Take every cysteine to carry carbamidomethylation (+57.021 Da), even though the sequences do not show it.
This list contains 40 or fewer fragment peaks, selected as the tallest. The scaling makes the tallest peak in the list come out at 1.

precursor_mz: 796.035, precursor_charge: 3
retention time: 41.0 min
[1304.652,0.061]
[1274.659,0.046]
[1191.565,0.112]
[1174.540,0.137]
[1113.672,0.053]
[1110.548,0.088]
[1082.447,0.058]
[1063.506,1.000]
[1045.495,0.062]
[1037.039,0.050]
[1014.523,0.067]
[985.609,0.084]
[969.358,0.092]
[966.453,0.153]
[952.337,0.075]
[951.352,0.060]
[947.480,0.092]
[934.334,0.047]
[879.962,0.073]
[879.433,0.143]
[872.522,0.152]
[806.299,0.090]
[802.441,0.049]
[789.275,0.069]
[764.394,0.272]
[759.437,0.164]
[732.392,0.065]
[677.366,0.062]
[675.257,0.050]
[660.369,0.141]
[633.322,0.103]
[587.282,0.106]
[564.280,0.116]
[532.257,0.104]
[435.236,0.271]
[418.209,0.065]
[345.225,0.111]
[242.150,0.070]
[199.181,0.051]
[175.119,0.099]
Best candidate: NGGETSEMYLIQPSDSIEPYR (prob. 99%)
Modifications: none | Formula: C102H156N26O38S | Monoisotopic mass: 2385.0795 Da | Intensity explained: 67% | Backbone bonds with an ion: 12 of 20 | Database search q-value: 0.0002 | Observed mass: 2385.083 Da
Annotated peaks: y9 1063.506, y6 764.394, y3 435.236, y8 966.453, y10-NH3 1174.540, y4 564.280, y10 1191.565, y10-H2O^2 587.282, y9^2 532.257, y1 175.119, b9 969.358, b8 806.299, b9-NH3 952.337, internal IQ 242.150, b8-NH3 789.275, y3-NH3 418.209, y5 677.366, y9-H2O 1045.495, y11 1304.652, b9-H2O 951.352, b10 1082.447, b7 675.257
Apparently also in the isolation window: GDFSNANNNDNIYSQVSEELR (3+), giving y5 633.322, y6 732.392, y8 947.480, y9 1110.548

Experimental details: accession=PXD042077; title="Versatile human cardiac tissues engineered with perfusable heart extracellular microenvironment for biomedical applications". Sample species: Sus scrofa domesticus. Decellularized porcine heart extracellular matrix (HEM) hydrogel, used as a scaffold for engineered human cardiac tissues, was profiled by bottom-up proteomics. The design tests reproducibility across production batches from one donor (A#1–A#3) and across different donor hearts (A, B, C). Recorded for this sample: material: decellularized heart extracellular matrix hydrogel. Protease used: trypsin. The instrument in this experiment was Q Exactive HF; ions were fragmented by HCD.